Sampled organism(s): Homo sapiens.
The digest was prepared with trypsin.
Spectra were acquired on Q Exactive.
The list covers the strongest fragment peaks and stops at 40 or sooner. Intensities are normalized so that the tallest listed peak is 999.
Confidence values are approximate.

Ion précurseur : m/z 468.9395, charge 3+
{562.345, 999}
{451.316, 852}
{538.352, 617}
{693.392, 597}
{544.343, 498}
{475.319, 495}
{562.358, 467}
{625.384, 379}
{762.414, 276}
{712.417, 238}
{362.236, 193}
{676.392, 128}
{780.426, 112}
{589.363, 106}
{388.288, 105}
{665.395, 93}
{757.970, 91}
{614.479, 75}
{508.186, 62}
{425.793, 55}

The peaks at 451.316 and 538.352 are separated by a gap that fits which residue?
The peaks are 87.036 apart, matching serine (S) with residue mass 87.032.

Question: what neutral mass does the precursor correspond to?
A neutral mass of 1403.797 Da follows from (m/z − 1.00728) × 3.

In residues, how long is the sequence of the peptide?
8 residues long.

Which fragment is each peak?
b1+ = 362.236; y1+ = 451.316; b2+ = 475.319; y2+ = 538.352; b3-H2O+ = 544.343; b3+ = 562.358; y3+ = 625.384; a4+ = 665.395; b4+ = 693.392; y4+ = 712.417; b5-H2O+ = 762.414; b5+ = 780.426

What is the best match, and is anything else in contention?
(tmtpro)-GISMSSSK(tmtpro)
Confidence: high, 99%

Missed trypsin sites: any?
None.

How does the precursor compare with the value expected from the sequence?
The calculated m/z is 468.9386, so the error is +1.9 ppm.

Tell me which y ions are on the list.
y1, y2, y3 and y4.

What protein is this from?
Talin-1 (TLN1, Q9Y490), residues 1307 to 1314.